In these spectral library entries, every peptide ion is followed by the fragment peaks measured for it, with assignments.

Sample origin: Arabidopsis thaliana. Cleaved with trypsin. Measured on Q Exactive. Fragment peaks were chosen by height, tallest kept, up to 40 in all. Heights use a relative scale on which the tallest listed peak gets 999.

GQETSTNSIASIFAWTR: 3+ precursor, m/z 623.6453
120.082 : 498 = imm. F; 129.066 : 99; 129.103 : 119; 130.066 : 140
136.077 : 138; 141.067 : 86; 147.114 : 97; 158.094 : 97 = a2+
159.092 : 139 = imm. W; 169.062 : 179 = b2-NH3+; 173.130 : 159 = internal SI-CO; 175.120 : 330 = y1+
183.150 : 94; 186.088 : 308 = b2+; 187.145 : 104; 199.179 : 81
201.125 : 290 = internal SI; 211.145 : 55; 227.177 : 57; 229.119 : 100
254.152 : 95; 310.214 : 92; 462.250 : 208 = y3+; 508.291 : 115
533.287 : 377 = y4+; 676.349 : 120; 680.355 : 999 = y5+; 691.382 : 113
709.393 : 121; 787.339 : 85; 789.441 : 184; 793.434 : 188 = y6+
805.335 : 92 = b8+; 820.266 : 94; 880.471 : 465 = y7+; 888.496 : 157
934.307 : 227; 951.509 : 718 = y8+; 1017.593 : 108; 1047.396 : 103
Confidence: very strong

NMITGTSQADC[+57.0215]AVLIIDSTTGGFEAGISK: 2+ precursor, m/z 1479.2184
170.093 : 128; 218.097 : 225 = a2+; 234.146 : 234 = y2+; 246.092 : 406 = b2+
359.176 : 387 = b3+; 404.252 : 388 = y4+; 460.226 : 158 = b4+; 475.289 : 417 = y5+
604.333 : 304 = y6+; 618.295 : 111 = b6+; 661.282 : 119; 687.314 : 90 = b7-H2O+
751.407 : 131 = y7+; 808.427 : 195 = y8+; 815.372 : 89 = b8-H2O+; 833.379 : 85 = b8+
865.446 : 435 = y9+; 904.447 : 115; 954.374 : 186; 966.495 : 304 = y10+
991.416 : 95; 1019.447 : 91 = b10+; 1067.543 : 185 = y11+; 1104.505 : 90
1154.574 : 555 = y12+; 1250.519 : 88 = b12+; 1251.572 : 96; 1269.602 : 759 = y13+
1331.585 : 87 = b13-H2O+; 1332.577 : 87 = b13-H2O+ isotope; 1349.591 : 125 = b13+; 1382.687 : 999 = y14+
1462.681 : 91 = b14+; 1495.773 : 583 = y15+; 1608.857 : 674 = y16+; 1707.923 : 198 = y17+
1778.970 : 107 = y18+; 1938.995 : 91 = y19+; 2054.024 : 125 = y20+; 2125.066 : 100 = y21+
Confidence: very strong

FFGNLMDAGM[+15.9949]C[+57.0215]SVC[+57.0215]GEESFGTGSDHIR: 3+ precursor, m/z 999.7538
120.082 : 999 = imm. F; 133.044 : 79 = imm. C(cam); 175.120 : 200 = y1+; 267.151 : 706 = a2+
285.157 : 122 = internal GNL; 288.204 : 149 = y2+; 295.147 : 243 = b2+; 319.143 : 129 = internal FGN
347.104 : 100 = internal C[+57.0215]GE; 352.167 : 108 = b3+; 421.190 : 173; 425.266 : 428 = y3+
432.227 : 78 = internal FGNL; 466.211 : 118 = b4+; 534.273 : 171; 551.301 : 80 = a5+
562.270 : 82 = b5-NH3+; 579.299 : 148 = b5+; 617.308 : 80; 627.325 : 98 = y5+
684.346 : 302 = y6+; 785.399 : 192 = y7+; 842.416 : 682 = y8+; 989.485 : 350 = y9+
1051.425 : 100 = y19++; 1055.443 : 87; 1076.519 : 459 = y10+; 1086.948 : 83 = y20++
1112.457 : 89 = y21-CH4SO++; 1144.453 : 89 = y21++; 1178.470 : 105; 1205.561 : 329 = y11+
1209.977 : 83 = y22++; 1334.594 : 99 = y12+; 1391.627 : 402 = y13+; 1393.609 : 81
1535.633 : 83; 1551.656 : 436 = y14+; 1650.727 : 82 = y15+; 1737.744 : 116 = y16+
Confidence: very strong

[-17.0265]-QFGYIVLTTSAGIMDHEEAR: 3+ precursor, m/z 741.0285
120.081 : 95 = imm. F; 136.077 : 999 = imm. Y; 167.057 : 124; 173.129 : 188
175.120 : 105 = y1+; 185.166 : 118 = internal IV-CO; 193.098 : 124; 201.124 : 97
213.161 : 152 = internal IV; 239.096 : 60; 246.155 : 90 = y2+; 299.063 : 410
359.031 : 247; 415.038 : 53; 418.205 : 118; 451.199 : 386 = a4+
479.196 : 317 = b4+; 529.242 : 48 = y9++; 564.287 : 55 = a5+; 592.279 : 130 = b5+
608.275 : 102 = y11++; 641.303 : 216 = y5+; 649.352 : 55; 658.797 : 100 = y12++
705.890 : 57; 709.323 : 130 = y13++; 756.327 : 98 = y6+; 765.871 : 51 = y14++
854.978 : 426; 887.376 : 253 = y7+; 904.505 : 112; 948.030 : 206
948.519 : 201; 1000.446 : 102 = y8+; 1012.047 : 57; 1057.479 : 258 = y9+
1109.711 : 60; 1128.513 : 141 = y10+; 1215.547 : 143 = y11+; 1316.594 : 103 = y12+
Confidence: very strong

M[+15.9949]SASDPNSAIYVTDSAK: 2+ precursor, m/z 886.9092
129.103 : 173 = y1-H2O+; 147.113 : 67 = y1+; 171.077 : 89 = b2-CH4SO+; 207.080 : 116 = a2+
212.104 : 234 = internal PN; 217.065 : 78 = b2-H2O+; 218.150 : 68 = y2+; 235.076 : 615 = b2+
242.114 : 75 = b3-CH4SO+; 288.103 : 88 = b3-H2O+; 299.136 : 73 = internal PNS; 306.113 : 326 = b3+
325.189 : 278; 362.209 : 75; 420.211 : 79 = y4+; 453.282 : 71
466.162 : 115; 472.259 : 112; 490.161 : 94 = b5-H2O+; 508.172 : 164 = b5+
521.260 : 267 = y5+; 555.210 : 73; 556.284 : 71; 573.307 : 999
620.328 : 196 = y6+; 633.326 : 85 = y12++; 638.366 : 178; 701.402 : 181
702.279 : 189; 783.394 : 365 = y7+; 785.428 : 112; 869.452 : 108
896.482 : 152 = y8+; 967.510 : 96 = y9+; 1054.539 : 98 = y10+; 1248.611 : 78 = y12-NH3+
1265.645 : 724 = y12+; 1380.668 : 140 = y13+; 1467.714 : 174 = y14+; 1468.692 : 100
Confidence: very strong

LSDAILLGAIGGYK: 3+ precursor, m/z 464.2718
120.082 : 620; 129.103 : 146 = y1-H2O+; 130.087 : 123 = y1-NH3+; 136.077 : 154 = imm. Y
146.060 : 86; 147.113 : 238 = y1+; 157.134 : 92 = internal AI-CO; 158.061 : 74
185.129 : 99 = internal AI; 199.182 : 91 = internal IL-CO; 201.124 : 94 = b2+; 219.150 : 83
227.176 : 87 = internal IL; 242.151 : 71 = internal LGA; 274.105 : 240 = internal SDA; 298.213 : 89 = internal AIL
300.156 : 103 = internal DAI; 310.176 : 131 = y2+; 316.153 : 179 = b3+; 359.031 : 116
359.194 : 142 = a4+; 360.030 : 196; 361.027 : 389; 367.198 : 122 = y3+
369.179 : 43 = b4-H2O+; 387.189 : 535 = b4+; 424.220 : 654 = y4+; 430.094 : 41
431.089 : 180; 455.252 : 129; 472.279 : 195 = a5+; 482.262 : 133 = b5-H2O+
500.273 : 304 = b5+; 509.290 : 66; 537.307 : 344 = y5+; 595.351 : 84 = b6-H2O+
608.344 : 175 = y6+; 613.357 : 121 = b6+; 665.365 : 999 = y7+; 778.447 : 269 = y8+
Confidence: very strong